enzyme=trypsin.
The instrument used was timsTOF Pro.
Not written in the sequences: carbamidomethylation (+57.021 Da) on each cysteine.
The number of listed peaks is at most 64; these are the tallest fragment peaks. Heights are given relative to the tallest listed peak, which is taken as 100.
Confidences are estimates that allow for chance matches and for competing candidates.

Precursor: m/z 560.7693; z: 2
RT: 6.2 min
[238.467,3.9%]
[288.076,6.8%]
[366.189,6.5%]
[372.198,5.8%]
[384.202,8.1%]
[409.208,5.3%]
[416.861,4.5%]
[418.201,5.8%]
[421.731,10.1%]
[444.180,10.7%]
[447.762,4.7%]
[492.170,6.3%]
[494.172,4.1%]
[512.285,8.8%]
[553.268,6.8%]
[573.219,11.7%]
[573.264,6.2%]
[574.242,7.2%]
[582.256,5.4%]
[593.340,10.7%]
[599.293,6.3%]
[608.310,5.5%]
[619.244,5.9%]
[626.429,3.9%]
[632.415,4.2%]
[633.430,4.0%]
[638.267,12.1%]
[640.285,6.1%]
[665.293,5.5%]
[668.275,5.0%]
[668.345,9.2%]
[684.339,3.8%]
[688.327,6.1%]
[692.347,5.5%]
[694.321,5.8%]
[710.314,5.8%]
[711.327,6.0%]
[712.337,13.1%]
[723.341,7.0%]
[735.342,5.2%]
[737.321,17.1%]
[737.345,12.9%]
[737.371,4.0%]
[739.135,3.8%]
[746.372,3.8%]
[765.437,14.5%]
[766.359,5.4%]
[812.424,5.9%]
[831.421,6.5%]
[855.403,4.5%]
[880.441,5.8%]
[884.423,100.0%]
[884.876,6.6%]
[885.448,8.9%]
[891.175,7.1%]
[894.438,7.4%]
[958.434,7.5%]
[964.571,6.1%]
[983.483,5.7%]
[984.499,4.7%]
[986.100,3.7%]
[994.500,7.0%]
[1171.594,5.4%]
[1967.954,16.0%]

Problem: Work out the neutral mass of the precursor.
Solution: It comes to 1119.524 Da, via (m/z − 1.00728) × 2.

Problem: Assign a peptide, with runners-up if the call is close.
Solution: HVFVGGDDFK - 99%

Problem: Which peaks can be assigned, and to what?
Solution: b3-H2O = 366.189 | b3 = 384.202 | y3 = 409.208 | b7 = 712.337 | y7 = 737.345 | y9 = 983.483